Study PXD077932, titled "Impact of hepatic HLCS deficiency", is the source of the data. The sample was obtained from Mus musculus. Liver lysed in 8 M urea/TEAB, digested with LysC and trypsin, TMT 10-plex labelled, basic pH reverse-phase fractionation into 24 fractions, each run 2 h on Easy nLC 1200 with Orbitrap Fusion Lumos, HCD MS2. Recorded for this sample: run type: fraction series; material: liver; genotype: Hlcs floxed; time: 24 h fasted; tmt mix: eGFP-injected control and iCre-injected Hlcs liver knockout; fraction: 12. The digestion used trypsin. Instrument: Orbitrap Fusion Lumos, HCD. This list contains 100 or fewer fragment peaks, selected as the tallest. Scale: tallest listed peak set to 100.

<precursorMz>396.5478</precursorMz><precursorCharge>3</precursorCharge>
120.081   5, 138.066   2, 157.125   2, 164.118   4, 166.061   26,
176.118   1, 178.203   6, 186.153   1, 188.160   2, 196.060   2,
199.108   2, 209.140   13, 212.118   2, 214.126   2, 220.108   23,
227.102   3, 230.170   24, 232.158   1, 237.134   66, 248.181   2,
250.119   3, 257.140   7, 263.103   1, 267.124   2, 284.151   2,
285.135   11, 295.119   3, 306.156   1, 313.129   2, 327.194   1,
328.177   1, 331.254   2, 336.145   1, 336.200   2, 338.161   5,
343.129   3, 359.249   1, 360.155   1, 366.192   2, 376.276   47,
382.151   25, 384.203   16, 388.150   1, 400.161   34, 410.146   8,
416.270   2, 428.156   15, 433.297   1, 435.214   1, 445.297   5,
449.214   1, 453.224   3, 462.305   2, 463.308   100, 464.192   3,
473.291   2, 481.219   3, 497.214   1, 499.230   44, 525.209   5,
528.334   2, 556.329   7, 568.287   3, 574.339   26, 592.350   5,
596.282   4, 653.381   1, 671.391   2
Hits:
- VHFDPESK(tmt) (99%)
Elemental formula: C51[13C]4H83N12[15N]O16
Calculated monoisotopic mass: 1186.6185 Da
Mass error: +2.6 ppm
Cleavages seen: 6 of 7
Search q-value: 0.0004
From protein: Elongation factor G, mitochondrial (Gfm1, Q8K0D5)
Observed mass: 1186.622 Da
Order not shown by the fragments: V1-H2
Labelled peaks: {"y_1": 376.276, "y_2": 463.308, "y_2++": 232.158, "y_3": 592.350, "b_2": 237.134, "b_3": 384.203, "b_4": 499.230, "b_4++": 250.119, "b_5": 596.282, "y_1-NH3": 359.249, "y_2-H2O": 445.297, "y_3-H2O": 574.339, "y_4-H2O": 671.391, "y_4-H2O++": 336.200, "b_3-H2O": 366.192, "b_4-H2O": 481.219, "a_2": 209.140, "a_5": 568.287, "PE-CO internal": 199.108, "PE internal": 227.102, "HF-CO internal": 257.140, "FD internal": 263.103, "HF internal": 285.135, "FDP internal": 360.155, "HFD internal": 400.161, "HFDP internal": 497.214, "Imm-F": 120.081, "whole tag": 230.170}